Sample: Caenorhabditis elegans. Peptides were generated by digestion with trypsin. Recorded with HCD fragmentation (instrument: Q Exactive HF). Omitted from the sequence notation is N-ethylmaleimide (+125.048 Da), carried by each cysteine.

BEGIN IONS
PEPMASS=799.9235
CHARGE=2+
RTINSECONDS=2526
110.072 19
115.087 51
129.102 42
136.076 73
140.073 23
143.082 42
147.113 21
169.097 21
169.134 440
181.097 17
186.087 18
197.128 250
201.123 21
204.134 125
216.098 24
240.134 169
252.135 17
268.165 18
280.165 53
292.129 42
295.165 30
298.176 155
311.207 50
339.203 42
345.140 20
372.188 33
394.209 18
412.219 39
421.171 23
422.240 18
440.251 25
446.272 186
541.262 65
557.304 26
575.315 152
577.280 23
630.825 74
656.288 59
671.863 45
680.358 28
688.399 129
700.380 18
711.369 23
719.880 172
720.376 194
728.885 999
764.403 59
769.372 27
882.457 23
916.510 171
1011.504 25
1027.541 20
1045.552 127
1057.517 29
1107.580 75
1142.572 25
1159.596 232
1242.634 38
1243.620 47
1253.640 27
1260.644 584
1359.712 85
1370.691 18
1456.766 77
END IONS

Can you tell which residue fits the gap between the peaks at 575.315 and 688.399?
Spacing 113.084 -> leucine or isoleucine (L/I), residue mass 113.084.

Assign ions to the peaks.
y1 147.113
y2 204.134
y3 446.272
y4 575.315
y5 688.399
y7 916.510
y8 1045.552
y9 1159.596
y10 1260.644
y10^2 630.825
y11 1359.712
y11^2 680.358
y12 1456.766
y12^2 728.885
y13^2 764.403
b2 143.082
b3 240.134
b4 339.203
b5 440.251
y1-H2O 129.102
y4-H2O 557.304
y8-H2O 1027.541
y9-NH3 1142.572
y10-H2O 1242.634
y10-NH3 1243.620
y12-H2O^2 719.880
y12-NH3^2 720.376
b5-H2O 422.240
a2 115.087
a4 311.207
int(AP) 169.097
int(PV-CO) 169.134
int(PV) 197.128
int(VT) 201.123
int(TN) 216.098
int(APV) 268.165
int(PVT-H2O) 280.165
int(PVT) 298.176
int(TNE) 345.140
int(EK[GG]) 372.188
int(PVTN) 412.219
int(PVTNE) 541.262
int(PVTNED) 656.288

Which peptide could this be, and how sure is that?
- AAPVTNEDLLEK[GG]GK (prob. 0.99)

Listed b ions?
b2, b3, b4 and b5.